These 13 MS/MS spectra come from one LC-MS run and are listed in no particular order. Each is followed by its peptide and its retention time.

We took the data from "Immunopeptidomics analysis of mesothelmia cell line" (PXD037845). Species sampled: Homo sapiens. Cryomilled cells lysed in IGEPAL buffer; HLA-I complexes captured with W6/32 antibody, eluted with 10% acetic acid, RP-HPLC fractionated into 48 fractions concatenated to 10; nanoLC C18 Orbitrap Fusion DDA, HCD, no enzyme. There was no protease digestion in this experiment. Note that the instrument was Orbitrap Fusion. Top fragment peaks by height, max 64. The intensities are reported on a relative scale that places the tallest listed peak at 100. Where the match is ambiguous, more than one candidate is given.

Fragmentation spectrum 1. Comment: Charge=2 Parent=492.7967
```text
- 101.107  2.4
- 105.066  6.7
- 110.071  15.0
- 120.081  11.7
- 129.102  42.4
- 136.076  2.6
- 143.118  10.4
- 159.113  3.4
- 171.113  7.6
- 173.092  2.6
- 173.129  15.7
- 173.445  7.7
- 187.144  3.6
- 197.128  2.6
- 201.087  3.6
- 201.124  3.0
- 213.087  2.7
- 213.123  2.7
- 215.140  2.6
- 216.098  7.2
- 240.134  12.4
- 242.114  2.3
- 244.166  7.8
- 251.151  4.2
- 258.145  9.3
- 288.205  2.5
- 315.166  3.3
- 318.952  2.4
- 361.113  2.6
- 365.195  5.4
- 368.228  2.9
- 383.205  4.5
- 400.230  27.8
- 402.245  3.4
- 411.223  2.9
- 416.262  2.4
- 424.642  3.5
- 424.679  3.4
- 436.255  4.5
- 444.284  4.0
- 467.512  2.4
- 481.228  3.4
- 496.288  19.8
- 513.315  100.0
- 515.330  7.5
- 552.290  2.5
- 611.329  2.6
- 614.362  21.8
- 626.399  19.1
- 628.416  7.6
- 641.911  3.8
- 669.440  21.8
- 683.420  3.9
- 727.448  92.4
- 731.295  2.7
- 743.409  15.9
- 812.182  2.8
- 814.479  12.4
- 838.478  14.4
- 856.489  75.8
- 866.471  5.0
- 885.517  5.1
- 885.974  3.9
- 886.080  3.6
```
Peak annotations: 288.205 is y2 +RI; 416.262 is y4 +GA; 513.315 is y5 +P; 626.399 is y6 +L; 727.448 is y7 +T; 856.489 is y8 +E; 258.145 is b2 +KE; 496.288 is y5-NH3; 838.478 is y8-H2O; 240.134 is b2-H2O; 101.107 is a1; 187.144 is TL-CO internal; 197.128 is TL-H2O internal; 215.140 is TL internal
Leading candidate: KETLPGARI - confident
tR = 74.6 min

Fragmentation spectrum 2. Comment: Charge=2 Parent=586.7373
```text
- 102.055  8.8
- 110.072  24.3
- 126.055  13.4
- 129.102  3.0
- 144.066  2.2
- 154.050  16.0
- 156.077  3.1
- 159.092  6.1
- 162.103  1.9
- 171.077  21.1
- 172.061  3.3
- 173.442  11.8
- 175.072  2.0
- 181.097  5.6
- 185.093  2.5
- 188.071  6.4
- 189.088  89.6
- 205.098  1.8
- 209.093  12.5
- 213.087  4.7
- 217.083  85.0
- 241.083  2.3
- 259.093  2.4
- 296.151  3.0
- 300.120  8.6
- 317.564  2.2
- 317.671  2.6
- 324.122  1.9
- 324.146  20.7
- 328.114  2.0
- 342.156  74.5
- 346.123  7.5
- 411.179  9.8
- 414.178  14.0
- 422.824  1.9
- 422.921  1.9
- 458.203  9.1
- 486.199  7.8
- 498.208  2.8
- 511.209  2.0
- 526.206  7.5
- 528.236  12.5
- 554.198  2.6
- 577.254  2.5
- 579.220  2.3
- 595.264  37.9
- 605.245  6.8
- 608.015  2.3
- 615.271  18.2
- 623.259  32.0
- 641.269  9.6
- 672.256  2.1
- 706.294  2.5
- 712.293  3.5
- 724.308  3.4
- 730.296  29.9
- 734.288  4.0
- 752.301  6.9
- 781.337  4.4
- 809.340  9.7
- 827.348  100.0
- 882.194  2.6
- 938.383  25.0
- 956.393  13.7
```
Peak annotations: 205.098 is y1 +W; 342.156 is y2 +H; 528.236 is y3 +W; 615.271 is y4 +S; 730.296 is y5 +D; 827.348 is y6 +P; 414.178 is y6^2; 956.393 is y7 +E; 217.083 is b2 +SE; 346.123 is b3 +E; 324.146 is y2-H2O; 809.340 is y6-H2O; 938.383 is y7-H2O; 328.114 is b3-H2O; 189.088 is a2; 185.093 is PD-CO internal; 213.087 is PD internal; 241.083 is EE-H2O internal; 259.093 is EE internal; 300.120 is PDS internal; 411.179 is SWH internal; 486.199 is PDSW internal; 526.206 is DSWH internal; 623.259 is PDSWH internal; 102.055 is imm E; 110.072 is imm H; 159.092 is imm W
Leading candidate: SEEPDSWHW - confident
tR = 63.0 min

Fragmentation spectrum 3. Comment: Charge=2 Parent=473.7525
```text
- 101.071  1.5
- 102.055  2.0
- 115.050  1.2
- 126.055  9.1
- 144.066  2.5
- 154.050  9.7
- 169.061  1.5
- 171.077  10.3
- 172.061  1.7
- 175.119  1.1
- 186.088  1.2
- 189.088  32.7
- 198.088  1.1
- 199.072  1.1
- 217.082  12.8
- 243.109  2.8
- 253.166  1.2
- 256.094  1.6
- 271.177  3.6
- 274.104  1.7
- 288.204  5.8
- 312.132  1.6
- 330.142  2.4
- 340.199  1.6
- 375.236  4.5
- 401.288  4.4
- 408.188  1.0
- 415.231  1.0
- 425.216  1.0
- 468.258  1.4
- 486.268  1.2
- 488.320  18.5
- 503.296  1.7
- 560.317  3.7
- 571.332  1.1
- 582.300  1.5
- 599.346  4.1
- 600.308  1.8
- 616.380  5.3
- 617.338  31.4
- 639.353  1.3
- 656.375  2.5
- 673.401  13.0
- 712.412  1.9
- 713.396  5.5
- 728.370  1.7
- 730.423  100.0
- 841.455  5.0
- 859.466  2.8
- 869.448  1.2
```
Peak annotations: 375.236 is y3 +RSI; 488.320 is y4 +L; 616.380 is y5 +Q; 673.401 is y6 +G; 730.423 is y7 +G; 859.466 is y8 +E; 217.082 is b2 +SE; 274.104 is b3 +G; 728.370 is b7; 656.375 is y6-NH3; 712.412 is y7-H2O; 713.396 is y7-NH3; 841.455 is y8-H2O; 199.072 is b2-H2O; 256.094 is b3-H2O; 189.088 is a2; 115.050 is GG internal; 186.088 is GQ internal; 243.109 is GGQ internal; 101.071 is imm Q; 102.055 is imm E
Leading candidate: SEGGQLRSI - fairly confident; alternatively SENQSLLR - doubtful
tR = 33.7 min

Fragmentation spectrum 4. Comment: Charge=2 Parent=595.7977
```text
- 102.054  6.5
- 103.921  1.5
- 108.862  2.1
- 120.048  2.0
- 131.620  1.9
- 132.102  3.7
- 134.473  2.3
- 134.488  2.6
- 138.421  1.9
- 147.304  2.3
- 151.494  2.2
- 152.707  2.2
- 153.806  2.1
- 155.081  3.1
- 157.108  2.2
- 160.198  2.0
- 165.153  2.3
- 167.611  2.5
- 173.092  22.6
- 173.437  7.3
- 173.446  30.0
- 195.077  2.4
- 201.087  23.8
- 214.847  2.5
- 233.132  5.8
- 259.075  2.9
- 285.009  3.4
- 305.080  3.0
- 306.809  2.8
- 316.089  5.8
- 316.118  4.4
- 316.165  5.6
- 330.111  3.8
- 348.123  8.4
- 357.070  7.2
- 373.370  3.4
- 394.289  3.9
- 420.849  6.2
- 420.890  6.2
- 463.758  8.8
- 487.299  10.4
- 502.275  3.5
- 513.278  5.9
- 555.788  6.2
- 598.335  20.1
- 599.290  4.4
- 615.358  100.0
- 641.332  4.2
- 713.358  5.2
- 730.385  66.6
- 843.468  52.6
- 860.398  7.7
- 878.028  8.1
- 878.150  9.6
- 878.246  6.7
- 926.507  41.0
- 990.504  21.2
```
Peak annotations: 132.102 is y1 +I; 487.299 is y4 +RQA; 615.358 is y5 +Q; 730.385 is y6 +D; 843.468 is y7 +L; 990.504 is y8 +M(ox); 201.087 is b2 +AE; 348.123 is b3 +M(ox); 860.398 is b7; 598.335 is y5-NH3; 713.358 is y6-NH3; 926.507 is y8-CH4SO; 330.111 is b3-H2O; 173.092 is a2; 513.278 is LDQR internal; 102.054 is imm E
Leading candidate: AEM(ox)LDQRQAI - confident
tR = 31.8 min

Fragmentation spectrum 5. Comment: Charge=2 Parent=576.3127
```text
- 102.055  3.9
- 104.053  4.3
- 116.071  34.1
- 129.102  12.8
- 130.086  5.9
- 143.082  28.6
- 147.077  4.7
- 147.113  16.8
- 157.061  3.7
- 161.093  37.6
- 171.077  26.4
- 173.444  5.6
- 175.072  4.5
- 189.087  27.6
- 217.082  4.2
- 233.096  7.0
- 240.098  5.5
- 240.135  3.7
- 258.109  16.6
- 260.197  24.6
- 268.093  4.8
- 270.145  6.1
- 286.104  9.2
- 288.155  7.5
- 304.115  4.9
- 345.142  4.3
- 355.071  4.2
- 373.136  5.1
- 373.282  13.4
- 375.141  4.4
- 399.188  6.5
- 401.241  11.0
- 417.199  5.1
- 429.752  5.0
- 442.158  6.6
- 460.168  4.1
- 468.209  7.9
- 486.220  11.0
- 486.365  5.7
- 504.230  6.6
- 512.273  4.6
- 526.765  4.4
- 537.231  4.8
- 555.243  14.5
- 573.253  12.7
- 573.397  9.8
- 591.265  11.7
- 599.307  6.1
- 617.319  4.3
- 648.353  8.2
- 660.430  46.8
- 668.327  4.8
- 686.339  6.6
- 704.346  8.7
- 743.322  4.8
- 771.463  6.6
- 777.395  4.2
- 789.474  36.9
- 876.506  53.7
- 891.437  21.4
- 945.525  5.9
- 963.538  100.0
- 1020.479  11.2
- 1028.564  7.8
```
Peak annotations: 147.113 is y1 +K; 260.197 is y2 +I; 373.282 is y3 +I; 486.365 is y4 +L; 573.397 is y5 +S; 660.430 is y6 +S; 789.474 is y7 +E; 876.506 is y8 +S; 963.538 is y9 +S; 189.087 is b2 +ST; 129.102 is y1-H2O; 130.086 is y1-NH3; 771.463 is y7-H2O; 429.752 is y8-H2O^2; 945.525 is y9-H2O; 171.077 is b2-H2O; 258.109 is b3-H2O; 345.142 is b4-H2O; 161.093 is a2; 147.077 is SS-CO internal; 157.061 is SS-H2O internal; 175.072 is SS internal; 217.082 is SE internal; 270.145 is SSL-H2O internal; 286.104 is SSE-H2O internal; 288.155 is SSL internal; 304.115 is SSE internal; 401.241 is SSLI internal; 417.199 is ESSL internal; 102.055 is imm E
Leading candidate: STSSESSLIIK - confident
tR = 37.2 min

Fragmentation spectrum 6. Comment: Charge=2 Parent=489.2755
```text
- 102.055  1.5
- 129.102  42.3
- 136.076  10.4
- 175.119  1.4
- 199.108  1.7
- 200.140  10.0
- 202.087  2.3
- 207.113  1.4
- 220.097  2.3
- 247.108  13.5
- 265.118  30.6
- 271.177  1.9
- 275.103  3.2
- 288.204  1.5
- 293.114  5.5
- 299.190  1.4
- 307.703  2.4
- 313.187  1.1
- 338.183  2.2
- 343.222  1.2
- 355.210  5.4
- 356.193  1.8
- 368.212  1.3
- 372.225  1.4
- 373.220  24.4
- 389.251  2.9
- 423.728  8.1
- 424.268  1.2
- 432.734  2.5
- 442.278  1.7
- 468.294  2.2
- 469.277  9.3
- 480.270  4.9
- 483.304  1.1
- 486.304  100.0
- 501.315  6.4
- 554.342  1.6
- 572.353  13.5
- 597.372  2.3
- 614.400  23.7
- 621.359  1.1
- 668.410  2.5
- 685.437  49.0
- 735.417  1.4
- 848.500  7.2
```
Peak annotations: 288.204 is y2 +RL; 389.251 is y3 +T; 486.304 is y4 +P; 614.400 is y5 +K; 307.703 is y5^2; 685.437 is y6 +A; 343.222 is y6^2; 848.500 is y7 +Y; 293.114 is b2 +EY; 423.728 is b7^2; 271.177 is y2-NH3; 372.225 is y3-NH3; 468.294 is y4-H2O; 469.277 is y4-NH3; 597.372 is y5-NH3; 299.190 is y5-NH3^2; 668.410 is y6-NH3; 275.103 is b2-H2O; 102.055 is a1; 265.118 is a2; 480.270 is precursor-H2O^2; 199.108 is PT internal; 200.140 is AK internal; 355.210 is PTR internal; 483.304 is KPTR internal; 136.076 is imm Y
Leading candidate: EYAKPTRL - confident
tR = 52.4 min

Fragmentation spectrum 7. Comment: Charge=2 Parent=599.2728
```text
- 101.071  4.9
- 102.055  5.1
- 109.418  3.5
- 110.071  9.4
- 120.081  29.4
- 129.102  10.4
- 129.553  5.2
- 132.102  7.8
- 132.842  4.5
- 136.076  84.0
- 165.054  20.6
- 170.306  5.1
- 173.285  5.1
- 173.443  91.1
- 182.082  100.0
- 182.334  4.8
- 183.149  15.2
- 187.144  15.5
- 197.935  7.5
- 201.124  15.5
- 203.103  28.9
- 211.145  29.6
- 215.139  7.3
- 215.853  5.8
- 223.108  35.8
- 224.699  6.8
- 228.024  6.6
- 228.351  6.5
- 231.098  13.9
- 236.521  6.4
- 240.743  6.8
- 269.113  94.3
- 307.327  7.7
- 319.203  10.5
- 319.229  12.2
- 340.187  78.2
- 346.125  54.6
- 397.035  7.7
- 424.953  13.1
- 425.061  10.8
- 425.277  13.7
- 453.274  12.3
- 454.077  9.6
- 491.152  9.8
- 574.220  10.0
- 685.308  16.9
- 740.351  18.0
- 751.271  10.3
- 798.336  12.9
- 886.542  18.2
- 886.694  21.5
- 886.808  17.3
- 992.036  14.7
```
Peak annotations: 182.082 is y1 +Y; 269.113 is y2 +S; 231.098 is b2 +TE; 346.125 is b3 +D; 574.220 is b5 +MP; 798.336 is b7-H2O; 203.103 is a2; 340.187 is PLE internal; 453.274 is PLEI internal; 102.055 is imm E; 136.076 is imm Y
Leading candidate: TEDMPLEISY - confident
tR = 83.3 min

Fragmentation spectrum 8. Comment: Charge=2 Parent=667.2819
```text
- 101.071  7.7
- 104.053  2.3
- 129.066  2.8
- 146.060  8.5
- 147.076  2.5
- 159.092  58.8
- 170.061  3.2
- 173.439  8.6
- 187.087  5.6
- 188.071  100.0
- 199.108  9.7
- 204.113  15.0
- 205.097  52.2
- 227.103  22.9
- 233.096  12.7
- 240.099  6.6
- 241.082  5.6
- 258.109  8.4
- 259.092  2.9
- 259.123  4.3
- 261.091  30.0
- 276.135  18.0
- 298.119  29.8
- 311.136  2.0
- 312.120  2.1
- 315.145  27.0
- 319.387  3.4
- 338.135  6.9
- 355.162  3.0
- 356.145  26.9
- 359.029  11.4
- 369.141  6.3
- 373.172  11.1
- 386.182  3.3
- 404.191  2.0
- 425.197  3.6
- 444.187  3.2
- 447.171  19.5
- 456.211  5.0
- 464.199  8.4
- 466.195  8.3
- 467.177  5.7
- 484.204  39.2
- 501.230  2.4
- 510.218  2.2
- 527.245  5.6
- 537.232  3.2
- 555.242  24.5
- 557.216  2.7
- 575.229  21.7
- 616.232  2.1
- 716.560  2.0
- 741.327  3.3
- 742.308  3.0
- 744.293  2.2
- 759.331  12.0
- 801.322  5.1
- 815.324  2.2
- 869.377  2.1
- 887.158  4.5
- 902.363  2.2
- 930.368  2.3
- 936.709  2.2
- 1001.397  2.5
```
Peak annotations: 205.097 is y1 +W; 276.135 is y2 +A; 404.191 is y3 +Q; 759.331 is y6 +PEE; 261.091 is b2 +ME; 447.171 is b3 +W; 575.229 is b4 +Q; 801.322 is b6 +PE; 930.368 is b7 +E; 187.087 is y1-H2O; 386.182 is y3-H2O; 741.327 is y6-H2O; 742.308 is y6-NH3; 869.377 is y7-H2O; 557.216 is b4-H2O; 233.096 is a2; 338.135 is PEE-H2O internal; 355.162 is QPE internal; 356.145 is PEE internal; 444.187 is EWQ internal; 484.204 is QPEE internal; 555.242 is PEEQA internal; 101.071 is imm Q; 104.053 is imm M; 159.092 is imm W
Leading candidate: MEWQPEEQAW - confident
tR = 80.4 min

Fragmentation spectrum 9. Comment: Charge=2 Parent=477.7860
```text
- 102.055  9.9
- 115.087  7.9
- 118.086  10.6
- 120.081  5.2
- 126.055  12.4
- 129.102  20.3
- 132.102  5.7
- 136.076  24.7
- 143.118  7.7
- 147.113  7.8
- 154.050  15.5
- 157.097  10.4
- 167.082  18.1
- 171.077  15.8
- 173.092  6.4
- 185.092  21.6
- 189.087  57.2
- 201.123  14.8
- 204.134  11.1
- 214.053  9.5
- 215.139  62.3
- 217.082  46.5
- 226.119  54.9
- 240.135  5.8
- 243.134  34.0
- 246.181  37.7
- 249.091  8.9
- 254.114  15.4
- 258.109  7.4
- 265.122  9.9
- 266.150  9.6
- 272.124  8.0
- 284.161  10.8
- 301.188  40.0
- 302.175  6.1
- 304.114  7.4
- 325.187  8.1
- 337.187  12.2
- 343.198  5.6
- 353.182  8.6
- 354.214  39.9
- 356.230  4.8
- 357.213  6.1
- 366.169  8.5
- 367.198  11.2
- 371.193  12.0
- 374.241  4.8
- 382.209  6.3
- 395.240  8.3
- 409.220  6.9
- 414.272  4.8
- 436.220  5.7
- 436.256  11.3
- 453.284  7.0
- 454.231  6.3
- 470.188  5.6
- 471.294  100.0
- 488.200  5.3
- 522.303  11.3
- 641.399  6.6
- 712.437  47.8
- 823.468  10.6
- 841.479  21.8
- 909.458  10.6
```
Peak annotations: 118.086 is y1 +V; 246.181 is y2 +K; 374.241 is y3 +Q; 471.294 is y4 +P; 641.399 is y6 +GL; 712.437 is y7 +A; 841.479 is y8 +E; 243.134 is b2 +IE; 371.193 is b4 +AG; 356.230 is y3-H2O; 357.213 is y3-NH3; 453.284 is y4-H2O; 823.468 is y8-H2O; 353.182 is b4-H2O; 215.139 is a2; 343.198 is a4; 258.109 is EAG internal; 354.214 is PQK internal; 102.055 is imm E
Leading candidate: IEAGLPQKV - confident
tR = 39.0 min

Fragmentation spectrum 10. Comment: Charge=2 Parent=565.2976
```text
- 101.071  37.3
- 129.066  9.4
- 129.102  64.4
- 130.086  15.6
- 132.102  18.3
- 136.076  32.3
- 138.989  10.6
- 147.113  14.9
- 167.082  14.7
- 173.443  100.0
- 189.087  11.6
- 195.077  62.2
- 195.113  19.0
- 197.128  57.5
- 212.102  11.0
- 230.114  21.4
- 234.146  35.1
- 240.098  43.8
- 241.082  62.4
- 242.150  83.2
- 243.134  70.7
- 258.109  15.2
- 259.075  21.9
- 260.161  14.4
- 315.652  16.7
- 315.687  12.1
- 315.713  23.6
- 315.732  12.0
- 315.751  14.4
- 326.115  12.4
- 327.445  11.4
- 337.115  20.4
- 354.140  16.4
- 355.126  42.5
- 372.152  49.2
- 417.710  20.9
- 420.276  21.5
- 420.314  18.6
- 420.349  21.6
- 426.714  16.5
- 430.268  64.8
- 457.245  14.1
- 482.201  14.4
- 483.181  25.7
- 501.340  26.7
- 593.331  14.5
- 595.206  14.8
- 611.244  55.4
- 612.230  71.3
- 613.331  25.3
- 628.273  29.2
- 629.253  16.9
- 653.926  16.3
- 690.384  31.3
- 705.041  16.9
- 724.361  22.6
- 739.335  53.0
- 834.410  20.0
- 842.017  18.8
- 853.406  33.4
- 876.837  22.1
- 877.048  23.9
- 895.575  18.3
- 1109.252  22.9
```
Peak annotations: 132.102 is y1 +I; 260.161 is y2 +Q; 501.340 is y4 +KI; 258.109 is b2 +QE; 372.152 is b3 +N; 629.253 is b5 +QE; 242.150 is y2-H2O; 243.134 is y2-NH3; 240.098 is b2-H2O; 241.082 is b2-NH3; 354.140 is b3-H2O; 355.126 is b3-NH3; 482.201 is b4-H2O; 483.181 is b4-NH3; 611.244 is b5-H2O; 612.230 is b5-NH3; 739.335 is b6-H2O; 853.406 is b7-NH3; 426.714 is b7-H2O^2; 101.071 is a1; 230.114 is a2
Leading candidate: QENQEKIQI - confident
tR = 34.8 min

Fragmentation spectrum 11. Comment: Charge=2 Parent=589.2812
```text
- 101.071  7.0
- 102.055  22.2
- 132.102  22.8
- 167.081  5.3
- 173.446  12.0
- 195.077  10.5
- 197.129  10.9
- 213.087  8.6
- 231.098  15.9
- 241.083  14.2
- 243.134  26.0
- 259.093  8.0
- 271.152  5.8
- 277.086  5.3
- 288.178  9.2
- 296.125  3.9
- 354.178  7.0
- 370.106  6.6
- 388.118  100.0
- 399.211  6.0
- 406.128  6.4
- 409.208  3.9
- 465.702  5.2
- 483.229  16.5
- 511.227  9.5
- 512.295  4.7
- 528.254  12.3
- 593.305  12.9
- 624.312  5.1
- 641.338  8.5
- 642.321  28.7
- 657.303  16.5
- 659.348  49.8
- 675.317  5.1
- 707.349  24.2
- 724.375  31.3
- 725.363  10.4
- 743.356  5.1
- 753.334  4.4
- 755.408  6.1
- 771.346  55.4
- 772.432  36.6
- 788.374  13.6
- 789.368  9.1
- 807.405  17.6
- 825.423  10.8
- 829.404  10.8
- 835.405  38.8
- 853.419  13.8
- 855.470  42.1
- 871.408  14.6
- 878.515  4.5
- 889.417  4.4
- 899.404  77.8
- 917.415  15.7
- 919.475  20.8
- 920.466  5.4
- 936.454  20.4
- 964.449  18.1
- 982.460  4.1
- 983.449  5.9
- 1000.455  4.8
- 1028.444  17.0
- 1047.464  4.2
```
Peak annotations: 132.102 is y1 +L; 659.348 is y5; 772.432 is y6 +I; 919.475 is y7 +M(ox); 259.093 is b2 +EE; 406.128 is b3 +M(ox); 675.317 is b5 +IR; 917.415 is b7 +NQ; 243.134 is y2-H2O; 641.338 is y5-H2O; 642.321 is y5-NH3; 755.408 is y6-NH3; 855.470 is y7-CH4SO; 241.083 is b2-H2O; 388.118 is b3-H2O; 657.303 is b5-H2O; 725.363 is b6-CH4SO; 771.346 is b6-H2O; 853.419 is b7-CH4SO; 899.404 is b7-H2O; 982.460 is b8-CH4SO; 1028.444 is b8-H2O; 102.055 is a1; 231.098 is a2; 889.417 is a7; 271.152 is RN internal; 277.086 is EM(ox) internal; 399.211 is RNQ internal; 512.295 is IRNQ internal; 528.254 is RNQE internal; 101.071 is imm Q
Leading candidate: EEM(ox)IRNQEL - confident
tR = 30.4 min

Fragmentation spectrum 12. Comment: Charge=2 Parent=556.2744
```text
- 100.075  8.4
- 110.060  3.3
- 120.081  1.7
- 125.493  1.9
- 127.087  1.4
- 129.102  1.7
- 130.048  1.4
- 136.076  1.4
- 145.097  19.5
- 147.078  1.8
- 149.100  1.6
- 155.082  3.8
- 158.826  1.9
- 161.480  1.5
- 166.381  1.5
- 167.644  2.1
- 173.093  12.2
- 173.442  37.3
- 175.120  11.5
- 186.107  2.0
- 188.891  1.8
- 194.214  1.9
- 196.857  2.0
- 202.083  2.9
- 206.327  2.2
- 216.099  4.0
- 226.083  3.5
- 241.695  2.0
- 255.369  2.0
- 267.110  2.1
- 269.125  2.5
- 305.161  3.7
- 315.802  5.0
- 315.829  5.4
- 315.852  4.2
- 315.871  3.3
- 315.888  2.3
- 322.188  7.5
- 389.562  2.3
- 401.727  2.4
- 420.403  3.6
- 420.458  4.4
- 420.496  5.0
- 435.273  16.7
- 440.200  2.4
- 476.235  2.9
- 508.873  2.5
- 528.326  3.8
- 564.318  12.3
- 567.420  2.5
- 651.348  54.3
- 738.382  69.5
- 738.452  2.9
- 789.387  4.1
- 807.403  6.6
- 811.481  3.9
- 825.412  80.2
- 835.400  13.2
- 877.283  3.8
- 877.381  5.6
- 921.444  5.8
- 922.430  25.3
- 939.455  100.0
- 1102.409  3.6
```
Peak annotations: 175.120 is y1 +R; 322.188 is y2 +F; 435.273 is y3 +L; 564.318 is y4 +E; 651.348 is y5 +S; 738.382 is y6 +S; 825.412 is y7 +S; 939.455 is y8 +N; 173.093 is b2 +AT; 305.161 is y2-NH3; 807.403 is y7-H2O; 921.444 is y8-H2O; 922.430 is y8-NH3; 155.082 is b2-H2O; 269.125 is b3-H2O; 145.097 is a2; 202.083 is NS internal; 216.099 is TN internal; 120.081 is imm F
Leading candidate: ATNSSSELFR - confident
tR = 33.6 min

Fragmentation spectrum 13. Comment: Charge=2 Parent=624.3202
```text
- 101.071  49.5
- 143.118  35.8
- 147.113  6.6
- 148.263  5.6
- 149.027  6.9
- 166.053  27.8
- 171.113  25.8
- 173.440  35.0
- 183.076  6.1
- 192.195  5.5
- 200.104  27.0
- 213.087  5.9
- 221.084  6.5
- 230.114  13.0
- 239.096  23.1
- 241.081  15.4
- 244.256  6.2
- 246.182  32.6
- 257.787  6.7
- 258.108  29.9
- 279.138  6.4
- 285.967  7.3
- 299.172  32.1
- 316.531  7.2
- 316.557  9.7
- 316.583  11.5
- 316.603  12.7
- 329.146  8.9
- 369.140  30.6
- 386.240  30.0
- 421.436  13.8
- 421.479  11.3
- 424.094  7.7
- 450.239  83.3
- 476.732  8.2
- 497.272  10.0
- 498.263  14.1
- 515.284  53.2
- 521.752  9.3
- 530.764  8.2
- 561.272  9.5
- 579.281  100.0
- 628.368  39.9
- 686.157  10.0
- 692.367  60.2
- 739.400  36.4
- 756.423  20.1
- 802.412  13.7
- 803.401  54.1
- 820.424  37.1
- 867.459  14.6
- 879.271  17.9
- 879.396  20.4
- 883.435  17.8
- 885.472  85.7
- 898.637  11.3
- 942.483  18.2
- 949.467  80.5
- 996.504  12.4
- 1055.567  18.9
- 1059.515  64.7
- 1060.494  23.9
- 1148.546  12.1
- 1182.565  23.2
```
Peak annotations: 147.113 is y1 +K; 246.182 is y2 +V; 450.239 is y4 +GM(ox); 579.281 is y5 +E; 692.367 is y6 +I; 820.424 is y7 +Q; 949.467 is y8 +E; 171.113 is b2 +VA; 299.172 is b3 +Q; 386.240 is y4-CH4SO; 515.284 is y5-CH4SO; 561.272 is y5-H2O; 628.368 is y6-CH4SO; 756.423 is y7-CH4SO; 802.412 is y7-H2O; 803.401 is y7-NH3; 885.472 is y8-CH4SO; 1059.515 is y9-H2O; 1060.494 is y9-NH3; 143.118 is a2; 200.104 is AQ internal; 230.114 is QE-CO internal; 258.108 is QE internal; 329.146 is AQE internal; 101.071 is imm Q
Leading candidate: VAQEQIEGM(ox)VK - confident
tR = 28.6 min